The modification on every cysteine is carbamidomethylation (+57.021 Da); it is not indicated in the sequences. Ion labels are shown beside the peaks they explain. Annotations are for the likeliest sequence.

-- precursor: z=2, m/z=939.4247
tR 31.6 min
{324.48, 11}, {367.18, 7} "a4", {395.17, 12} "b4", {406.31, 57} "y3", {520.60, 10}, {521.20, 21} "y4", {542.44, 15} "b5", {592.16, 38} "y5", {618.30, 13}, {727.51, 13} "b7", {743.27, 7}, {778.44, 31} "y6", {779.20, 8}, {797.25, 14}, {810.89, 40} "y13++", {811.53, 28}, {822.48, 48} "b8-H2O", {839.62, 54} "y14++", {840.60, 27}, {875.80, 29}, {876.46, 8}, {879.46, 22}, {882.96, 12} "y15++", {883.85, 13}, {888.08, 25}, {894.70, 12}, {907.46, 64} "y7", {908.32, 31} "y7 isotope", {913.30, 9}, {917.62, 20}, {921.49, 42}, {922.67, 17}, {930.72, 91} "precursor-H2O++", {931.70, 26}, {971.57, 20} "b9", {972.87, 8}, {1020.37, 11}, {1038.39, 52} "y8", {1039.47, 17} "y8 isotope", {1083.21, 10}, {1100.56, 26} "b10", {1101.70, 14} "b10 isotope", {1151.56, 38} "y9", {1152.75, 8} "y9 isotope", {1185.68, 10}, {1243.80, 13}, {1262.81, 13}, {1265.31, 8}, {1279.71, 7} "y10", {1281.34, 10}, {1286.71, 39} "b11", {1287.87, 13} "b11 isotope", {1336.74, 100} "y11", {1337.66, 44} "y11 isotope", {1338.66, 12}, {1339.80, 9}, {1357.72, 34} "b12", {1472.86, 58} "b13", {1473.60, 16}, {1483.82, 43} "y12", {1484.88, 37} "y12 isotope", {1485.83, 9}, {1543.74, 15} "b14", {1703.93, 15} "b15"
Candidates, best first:
1) LSGHFGQLMEWADACR (99%)
Mods: only the fixed ones
Molecular formula: C81H120N24O24S2
Monoisotopic mass: 1876.8349 Da
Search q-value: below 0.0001
Residues whose order the peaks leave open: none

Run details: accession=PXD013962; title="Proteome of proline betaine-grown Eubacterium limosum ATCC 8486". Organism(s): Eubacterium limosum. The study asks which enzymes let the human gut acetogen Eubacterium limosum demethylate proline betaine to N-methyl proline. Cells grown on defined medium with proline betaine were profiled by proteomics, and the proteomes were compared with lactate-grown cells to find the proline betaine:tetrahydrofolate methyltransferase system. Sample details: strain: ATCC 8486; material: cells; medium: defined medium with 50 mM proline betaine; treatment: growth substrate proline betaine. Proteins were digested with trypsin. The spectra were recorded on Orbitrap Fusion. Fragment tolerance: 0.5 m/z.